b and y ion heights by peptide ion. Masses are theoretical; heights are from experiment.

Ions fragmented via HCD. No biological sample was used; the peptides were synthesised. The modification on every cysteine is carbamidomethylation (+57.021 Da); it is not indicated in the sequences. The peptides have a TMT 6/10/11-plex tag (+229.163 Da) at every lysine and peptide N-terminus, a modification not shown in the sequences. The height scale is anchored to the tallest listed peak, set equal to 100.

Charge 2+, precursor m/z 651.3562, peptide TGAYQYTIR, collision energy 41
x:175.119 | int:100 | id:y1
x:288.203 | int:16 | id:y2
x:331.218 | int:15 | id:b1
x:388.239 | int:20 | id:b2
x:389.251 | int:10 | id:y3
x:459.276 | int:93 | id:b3
x:552.314 | int:10 | id:y4
x:622.340 | int:74 | id:b4
x:680.373 | int:7 | id:y5
x:750.398 | int:78 | id:b5
x:843.436 | int:7 | id:y6
x:913.462 | int:19 | id:b6
x:914.473 | int:10 | id:y7
x:971.495 | int:22 | id:y8
x:1014.509 | int:7 | id:b7

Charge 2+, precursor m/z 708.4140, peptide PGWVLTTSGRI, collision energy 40
x:132.102 | int:8 | id:y1
x:288.203 | int:12 | id:y2
x:384.244 | int:40 | id:b2
x:432.257 | int:10 | id:y4
x:533.304 | int:8 | id:y5
x:570.324 | int:79 | id:b3
x:634.352 | int:28 | id:y6
x:642.867 | int:29 | id:b10(2+)
x:669.392 | int:100 | id:b4
x:747.436 | int:19 | id:y7
x:782.476 | int:56 | id:b5
x:846.504 | int:21 | id:y8
x:883.524 | int:23 | id:b6
x:1032.584 | int:14 | id:y9
x:1089.605 | int:15 | id:y10
x:1128.625 | int:15 | id:b9

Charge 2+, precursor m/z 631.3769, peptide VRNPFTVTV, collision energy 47
x:118.086 | int:32 | id:y1
x:219.134 | int:100 | id:y2
x:329.239 | int:59 | id:b1
x:348.721 | int:79 | id:b4(2+)
x:422.256 | int:79 | id:b5(2+)
x:472.779 | int:47 | id:b6(2+)
x:485.340 | int:44 | id:b2
x:522.314 | int:6 | id:b7(2+)
x:599.383 | int:24 | id:b3
x:696.435 | int:9 | id:b4
x:843.504 | int:12 | id:b5
x:944.552 | int:12 | id:b6

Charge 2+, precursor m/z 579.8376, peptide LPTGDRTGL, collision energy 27
x:132.102 | int:2 | id:y1
x:189.123 | int:5 | id:y2
x:290.171 | int:3 | id:y3
x:343.254 | int:100 | id:b1
x:408.714 | int:2 | id:y8(2+)
x:435.256 | int:11 | id:b6(2+)
x:446.272 | int:17 | id:y4
x:485.780 | int:4 | id:b7(2+)
x:514.290 | int:3 | id:b8(2+)
x:541.355 | int:2 | id:b3
x:598.376 | int:1 | id:b4
x:618.321 | int:1 | id:y6
x:713.403 | int:10 | id:b5
x:719.368 | int:1 | id:y7
x:816.421 | int:43 | id:y8

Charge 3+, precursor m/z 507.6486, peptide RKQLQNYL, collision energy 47
x:132.102 | int:74 | id:y1
x:295.165 | int:26 | id:y2
x:372.268 | int:71 | id:b2(2+)
x:386.271 | int:74 | id:b1
x:436.298 | int:50 | id:b3(2+)
x:492.840 | int:100 | id:b4(2+)
x:556.869 | int:71 | id:b5(2+)
x:613.890 | int:95 | id:b6(2+)

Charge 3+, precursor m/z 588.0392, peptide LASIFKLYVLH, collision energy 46
x:156.077 | int:100 | id:y1
x:269.161 | int:12 | id:y2
x:343.254 | int:15 | id:b1
x:368.229 | int:2 | id:y3
x:414.291 | int:13 | id:b2
x:501.323 | int:26 | id:b3
x:559.871 | int:84 | id:b6(2+)
x:614.407 | int:20 | id:b4
x:616.413 | int:44 | id:b7(2+)
x:697.944 | int:18 | id:b8(2+)
x:747.478 | int:4 | id:b9(2+)
x:761.476 | int:9 | id:b5

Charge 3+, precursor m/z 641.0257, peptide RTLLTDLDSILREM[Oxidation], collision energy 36
x:166.053 | int:3 | id:y1
x:244.163 | int:3 | id:b2(2+)
x:295.096 | int:1 | id:y2
x:300.705 | int:3 | id:b3(2+)
x:357.247 | int:5 | id:b4(2+)
x:386.271 | int:1 | id:b1
x:407.771 | int:6 | id:b5(2+)
x:451.197 | int:3 | id:y3
x:465.285 | int:100 | id:b6(2+)
x:521.827 | int:8 | id:b7(2+)
x:564.281 | int:11 | id:y4
x:579.340 | int:55 | id:b8(2+)
x:600.403 | int:1 | id:b3
x:622.856 | int:19 | id:b9(2+)
x:677.365 | int:5 | id:y5
x:679.398 | int:9 | id:b10(2+)
x:713.487 | int:2 | id:b4
x:735.940 | int:3 | id:b11(2+)
x:764.397 | int:16 | id:y6
x:879.424 | int:9 | id:y7
x:992.508 | int:8 | id:y8
x:1107.535 | int:1 | id:y9
x:1244.705 | int:1 | id:b9

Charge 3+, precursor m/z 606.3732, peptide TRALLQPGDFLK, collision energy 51
x:244.163 | int:80 | id:b2(2+)
x:279.682 | int:30 | id:b3(2+)
x:331.218 | int:21 | id:b1
x:336.224 | int:25 | id:b4(2+)
x:376.276 | int:100 | id:y1
x:392.766 | int:13 | id:b5(2+)
x:456.795 | int:15 | id:b6(2+)
x:487.319 | int:30 | id:b2
x:489.360 | int:44 | id:y2
x:505.321 | int:2 | id:b7(2+)
x:533.832 | int:5 | id:b8(2+)
x:558.356 | int:20 | id:b3
x:591.346 | int:18 | id:b9(2+)
x:636.428 | int:26 | id:y3
x:671.440 | int:28 | id:b4
x:751.455 | int:5 | id:y4
x:784.524 | int:26 | id:b5
x:808.477 | int:11 | id:y5
x:905.529 | int:7 | id:y6
x:912.583 | int:10 | id:b6
x:1181.684 | int:10 | id:b9

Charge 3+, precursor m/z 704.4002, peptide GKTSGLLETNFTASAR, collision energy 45
x:175.119 | int:100 | id:y1
x:246.156 | int:15 | id:y2
x:287.192 | int:13 | id:b1
x:322.728 | int:6 | id:b2(2+)
x:333.188 | int:15 | id:y3
x:373.252 | int:10 | id:b3(2+)
x:404.225 | int:23 | id:y4
x:416.768 | int:36 | id:b4(2+)
x:445.279 | int:90 | id:b5(2+)
x:501.821 | int:96 | id:b6(2+)
x:505.273 | int:24 | id:y5
x:558.363 | int:53 | id:b7(2+)
x:622.884 | int:52 | id:b8(2+)
x:644.450 | int:8 | id:b2
x:652.341 | int:18 | id:y6
x:673.408 | int:19 | id:b9(2+)
x:730.430 | int:21 | id:b10(2+)
x:745.497 | int:8 | id:b3
x:766.384 | int:19 | id:y7
x:832.529 | int:6 | id:b4
x:867.432 | int:32 | id:y8
x:889.551 | int:20 | id:b5
x:969.041 | int:2 | id:b15(2+)
x:996.474 | int:19 | id:y9
x:1002.635 | int:14 | id:b6
x:1109.559 | int:11 | id:y10
x:1115.719 | int:5 | id:b7
x:1222.643 | int:3 | id:y11
x:1244.761 | int:4 | id:b8
x:1279.664 | int:7 | id:y12
x:1366.696 | int:7 | id:y13
x:1467.744 | int:4 | id:y14

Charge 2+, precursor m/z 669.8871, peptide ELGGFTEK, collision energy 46
x:359.213 | int:100 | id:b1
x:376.276 | int:35 | id:y1
x:472.297 | int:21 | id:b2
x:505.318 | int:14 | id:y2
x:529.318 | int:23 | id:b3
x:586.340 | int:29 | id:b4
x:606.366 | int:13 | id:y3
x:733.408 | int:14 | id:b5
x:753.434 | int:3 | id:y4
x:810.456 | int:4 | id:y5
x:834.456 | int:5 | id:b6
x:867.477 | int:10 | id:y6
x:963.498 | int:3 | id:b7
x:980.561 | int:5 | id:y7

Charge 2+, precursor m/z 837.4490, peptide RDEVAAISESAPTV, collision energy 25
x:219.134 | int:5 | id:y2
x:316.187 | int:100 | id:y3
x:387.224 | int:7 | id:y4
x:492.787 | int:4 | id:b7(2+)
x:600.825 | int:7 | id:b9(2+)
x:630.341 | int:5 | id:b3
x:644.341 | int:22 | id:b10(2+)
x:679.859 | int:92 | id:b11(2+)
x:690.330 | int:6 | id:y7
x:728.386 | int:16 | id:b12(2+)
x:778.910 | int:52 | id:b13(2+)
x:871.484 | int:5 | id:b6
x:984.568 | int:13 | id:b7
x:1200.642 | int:7 | id:b9
x:1287.674 | int:7 | id:b10
x:1358.711 | int:65 | id:b11

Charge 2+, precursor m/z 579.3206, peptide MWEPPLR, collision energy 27
x:175.119 | int:30 | id:y1
x:361.211 | int:17 | id:b1
x:482.309 | int:100 | id:y4
x:547.290 | int:9 | id:b2
x:611.351 | int:3 | id:y5
x:676.333 | int:87 | id:b3
x:773.385 | int:4 | id:b4
x:797.430 | int:10 | id:y6
x:983.522 | int:9 | id:b6